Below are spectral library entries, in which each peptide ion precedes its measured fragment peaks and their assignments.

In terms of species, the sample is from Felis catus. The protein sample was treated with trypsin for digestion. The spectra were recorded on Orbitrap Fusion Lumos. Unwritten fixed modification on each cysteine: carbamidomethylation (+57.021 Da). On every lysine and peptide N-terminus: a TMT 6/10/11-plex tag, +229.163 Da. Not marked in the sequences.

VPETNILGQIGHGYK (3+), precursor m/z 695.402
m_z:110.071 | height:276 | assignment:imm H; m_z:120.081 | height:217; m_z:159.091 | height:94
m_z:178.239 | height:131; m_z:227.175 | height:95 | assignment:int IL; m_z:230.170 | height:836 | assignment:whole tag
m_z:272.686 | height:167; m_z:301.244 | height:276 | assignment:a1; m_z:329.239 | height:559 | assignment:b1
m_z:343.255 | height:160; m_z:367.214 | height:319 | assignment:y4^2+; m_z:376.276 | height:765 | assignment:y1
m_z:376.712 | height:128; m_z:378.206 | height:173; m_z:388.239 | height:112
m_z:395.725 | height:249 | assignment:y5^2+; m_z:442.258 | height:127; m_z:447.313 | height:150
m_z:473.328 | height:177; m_z:506.318 | height:107; m_z:514.847 | height:239
m_z:527.281 | height:105; m_z:539.339 | height:262 | assignment:y2; m_z:544.366 | height:881
m_z:555.332 | height:134 | assignment:b3; m_z:560.370 | height:94; m_z:572.328 | height:181
m_z:582.335 | height:265; m_z:596.302 | height:108; m_z:596.361 | height:810 | assignment:y3
m_z:631.394 | height:135; m_z:649.383 | height:128 | assignment:y10-17^2+; m_z:656.382 | height:138 | assignment:b4
m_z:663.410 | height:379; m_z:671.394 | height:219; m_z:692.398 | height:147
m_z:732.424 | height:122; m_z:733.419 | height:313 | assignment:y4; m_z:754.426 | height:218
m_z:758.462 | height:165; m_z:770.424 | height:1000 | assignment:b5; m_z:772.440 | height:300
m_z:775.947 | height:141; m_z:790.441 | height:782 | assignment:y5; m_z:824.470 | height:220
m_z:824.971 | height:372; m_z:835.430 | height:101; m_z:855.514 | height:174 | assignment:a6
m_z:872.997 | height:422; m_z:873.497 | height:568; m_z:878.484 | height:105 | assignment:y14^2+
m_z:883.508 | height:506 | assignment:b6; m_z:885.524 | height:170; m_z:894.459 | height:224
m_z:902.517 | height:108; m_z:903.524 | height:260 | assignment:y6; m_z:965.038 | height:100
m_z:996.591 | height:159 | assignment:b7; m_z:1053.615 | height:231 | assignment:b8; m_z:1088.606 | height:277 | assignment:y8
m_z:1181.673 | height:192 | assignment:b9; m_z:1201.687 | height:134 | assignment:y9; m_z:1351.787 | height:117 | assignment:b11
m_z:1440.671 | height:97
Confidence in the match: 0.99

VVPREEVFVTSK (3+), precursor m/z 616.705
m_z:120.081 | height:75 | assignment:imm F; m_z:136.076 | height:107; m_z:175.119 | height:37
m_z:178.239 | height:93; m_z:230.170 | height:336 | assignment:whole tag; m_z:249.145 | height:43
m_z:301.243 | height:70 | assignment:a1; m_z:329.239 | height:187 | assignment:b1; m_z:376.276 | height:208 | assignment:y1
m_z:386.261 | height:38; m_z:397.243 | height:37 | assignment:b5-17^2+; m_z:400.231 | height:77
m_z:400.276 | height:65; m_z:428.307 | height:103 | assignment:b2; m_z:463.308 | height:114 | assignment:y2
m_z:470.276 | height:105 | assignment:b6^2+; m_z:489.361 | height:98; m_z:497.283 | height:232
m_z:500.302 | height:45; m_z:513.360 | height:146; m_z:519.814 | height:40 | assignment:b7^2+
m_z:564.356 | height:210 | assignment:y3; m_z:579.347 | height:44; m_z:584.366 | height:46
m_z:593.343 | height:68 | assignment:b8^2+; m_z:602.029 | height:66; m_z:607.396 | height:45
m_z:607.882 | height:188; m_z:610.700 | height:45 | assignment:precursor-18^3+; m_z:612.429 | height:249
m_z:614.391 | height:58; m_z:618.405 | height:55; m_z:619.406 | height:56
m_z:642.880 | height:78 | assignment:b9^2+; m_z:663.424 | height:98 | assignment:y4; m_z:693.406 | height:68 | assignment:b10^2+
m_z:710.905 | height:99 | assignment:y10^2+; m_z:720.411 | height:42; m_z:732.487 | height:45
m_z:740.369 | height:57; m_z:742.430 | height:63; m_z:743.432 | height:84
m_z:745.924 | height:59; m_z:760.439 | height:113 | assignment:y11^2+; m_z:775.493 | height:55
m_z:793.476 | height:71 | assignment:b5-17; m_z:809.972 | height:122; m_z:810.489 | height:159
m_z:844.987 | height:43; m_z:845.491 | height:1000; m_z:856.519 | height:78
m_z:874.524 | height:50; m_z:902.553 | height:73; m_z:903.555 | height:175
m_z:909.557 | height:58 | assignment:y6; m_z:922.517 | height:132 | assignment:b6-17; m_z:960.574 | height:64
m_z:1002.621 | height:119; m_z:1072.656 | height:50; m_z:1073.659 | height:295
m_z:1074.658 | height:298; m_z:1077.668 | height:263; m_z:1256.755 | height:41
m_z:1531.839 | height:84
Confidence in the match: 0.99

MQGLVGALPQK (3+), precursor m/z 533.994
m_z:101.071 | height:49 | assignment:imm Q; m_z:110.071 | height:163; m_z:120.080 | height:107
m_z:121.091 | height:38; m_z:122.029 | height:46; m_z:136.075 | height:123
m_z:139.183 | height:41; m_z:158.020 | height:50; m_z:173.128 | height:106
m_z:175.118 | height:83; m_z:177.708 | height:53; m_z:181.097 | height:86
m_z:183.149 | height:73; m_z:193.279 | height:57; m_z:204.611 | height:55
m_z:219.087 | height:103; m_z:230.170 | height:253 | assignment:whole tag; m_z:230.322 | height:55
m_z:242.821 | height:58; m_z:292.685 | height:68 | assignment:y3-17^2+; m_z:301.197 | height:645 | assignment:y3^2+
m_z:305.660 | height:67; m_z:327.673 | height:102; m_z:330.190 | height:99
m_z:337.687 | height:60; m_z:367.227 | height:71; m_z:376.275 | height:647 | assignment:y1
m_z:379.725 | height:176; m_z:408.237 | height:156; m_z:430.286 | height:77
m_z:463.308 | height:61; m_z:473.328 | height:141; m_z:489.359 | height:90
m_z:501.323 | height:113; m_z:504.334 | height:344 | assignment:y2; m_z:505.272 | height:79
m_z:538.734 | height:63; m_z:543.372 | height:79; m_z:546.290 | height:216 | assignment:b3
m_z:572.360 | height:219; m_z:601.388 | height:1000 | assignment:y3; m_z:602.324 | height:143
m_z:604.285 | height:65; m_z:631.381 | height:97 | assignment:a4; m_z:654.340 | height:106
m_z:656.454 | height:93; m_z:659.375 | height:531 | assignment:b4; m_z:685.443 | height:165
m_z:694.386 | height:59; m_z:733.325 | height:106; m_z:758.443 | height:196 | assignment:b5
m_z:765.470 | height:68; m_z:790.428 | height:89; m_z:814.458 | height:92
m_z:815.463 | height:623 | assignment:b6; m_z:858.508 | height:118 | assignment:a7; m_z:866.518 | height:164
m_z:868.430 | height:61; m_z:879.446 | height:70; m_z:886.501 | height:620 | assignment:b7
m_z:910.472 | height:62; m_z:929.518 | height:83; m_z:974.977 | height:67
m_z:999.582 | height:123 | assignment:b8
Confidence in the match: 0.99

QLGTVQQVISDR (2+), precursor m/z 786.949
m_z:100.641 | height:68; m_z:102.055 | height:55; m_z:104.366 | height:59
m_z:106.143 | height:64; m_z:108.594 | height:61; m_z:108.619 | height:65
m_z:109.510 | height:69; m_z:110.071 | height:70; m_z:110.151 | height:65
m_z:114.139 | height:71; m_z:137.643 | height:82; m_z:151.764 | height:104
m_z:152.716 | height:92; m_z:175.119 | height:864 | assignment:y1; m_z:191.458 | height:93
m_z:204.401 | height:97; m_z:230.170 | height:1000 | assignment:whole tag; m_z:244.705 | height:104
m_z:257.375 | height:100; m_z:258.432 | height:100; m_z:311.169 | height:109
m_z:315.260 | height:216; m_z:330.233 | height:281 | assignment:a1; m_z:343.255 | height:214
m_z:355.724 | height:119; m_z:358.229 | height:532 | assignment:b1; m_z:406.230 | height:152
m_z:429.608 | height:128; m_z:436.755 | height:135; m_z:471.312 | height:201 | assignment:b2
m_z:490.259 | height:118 | assignment:y4; m_z:528.335 | height:159 | assignment:b3; m_z:540.179 | height:116
m_z:629.381 | height:233 | assignment:b4; m_z:635.331 | height:120; m_z:702.421 | height:140
m_z:728.453 | height:195 | assignment:b5; m_z:778.437 | height:272 | assignment:precursor-17^2+; m_z:845.443 | height:133 | assignment:y7
m_z:856.506 | height:156 | assignment:b6; m_z:872.500 | height:144; m_z:877.458 | height:144
m_z:984.568 | height:275 | assignment:b7; m_z:1083.625 | height:157 | assignment:b8; m_z:1102.582 | height:726 | assignment:y10
m_z:1114.469 | height:138; m_z:1168.574 | height:220; m_z:1215.666 | height:620 | assignment:y11
m_z:1225.293 | height:123; m_z:1229.542 | height:137; m_z:1230.552 | height:359
m_z:1398.774 | height:266 | assignment:b11; m_z:1414.766 | height:325; m_z:1415.770 | height:329
m_z:1418.773 | height:363; m_z:1442.768 | height:151
Confidence in the match: 0.99

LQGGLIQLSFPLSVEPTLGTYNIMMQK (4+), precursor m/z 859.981
m_z:101.071 | height:63 | assignment:imm Q; m_z:120.081 | height:174 | assignment:imm F; m_z:136.076 | height:85 | assignment:imm Y
m_z:159.113 | height:35; m_z:178.239 | height:74; m_z:181.097 | height:47 | assignment:int PT-18
m_z:183.149 | height:121 | assignment:int PL-28; m_z:199.108 | height:42 | assignment:int PT; m_z:211.144 | height:106 | assignment:int PL
m_z:225.123 | height:42; m_z:228.134 | height:39 | assignment:int NI; m_z:230.170 | height:157 | assignment:whole tag
m_z:242.150 | height:144 | assignment:int IQ; m_z:278.113 | height:53 | assignment:int YN; m_z:280.166 | height:133 | assignment:int PLS-18
m_z:294.180 | height:44; m_z:298.176 | height:138 | assignment:int PLS; m_z:311.171 | height:156
m_z:343.253 | height:52 | assignment:b1; m_z:349.723 | height:68; m_z:376.276 | height:302 | assignment:y1
m_z:379.234 | height:106; m_z:391.197 | height:45 | assignment:int YNI; m_z:406.266 | height:159
m_z:452.250 | height:38; m_z:470.295 | height:70; m_z:471.312 | height:70 | assignment:b2
m_z:487.307 | height:72 | assignment:y2-17; m_z:504.334 | height:350 | assignment:y2; m_z:508.276 | height:54
m_z:526.287 | height:139 | assignment:int PLSVE; m_z:526.836 | height:76; m_z:549.267 | height:62
m_z:561.347 | height:79; m_z:585.356 | height:247 | assignment:b4; m_z:635.375 | height:432 | assignment:y3
m_z:670.445 | height:131 | assignment:a5; m_z:697.431 | height:36; m_z:698.440 | height:1000 | assignment:b5
m_z:706.374 | height:35; m_z:747.371 | height:58; m_z:753.253 | height:39
m_z:766.415 | height:661 | assignment:y4; m_z:768.411 | height:42; m_z:783.530 | height:48 | assignment:a6
m_z:811.523 | height:713 | assignment:b6; m_z:813.434 | height:50 | assignment:y12^2+; m_z:879.499 | height:124 | assignment:y5
m_z:939.582 | height:422 | assignment:b7; m_z:977.527 | height:40; m_z:993.540 | height:165 | assignment:y6
m_z:1024.677 | height:38 | assignment:a8; m_z:1052.664 | height:135 | assignment:b8; m_z:1121.685 | height:283 | assignment:b9-18
m_z:1139.697 | height:193 | assignment:b9; m_z:1156.608 | height:96 | assignment:y7; m_z:1257.648 | height:38 | assignment:y8
m_z:1258.641 | height:41 | assignment:y8 13C; m_z:1259.770 | height:51; m_z:1268.756 | height:114 | assignment:b10-18
m_z:1286.766 | height:104 | assignment:b10; m_z:1314.671 | height:156 | assignment:y9; m_z:1625.856 | height:81 | assignment:y12
m_z:1626.860 | height:114 | assignment:y12 13C
Confidence in the match: 0.99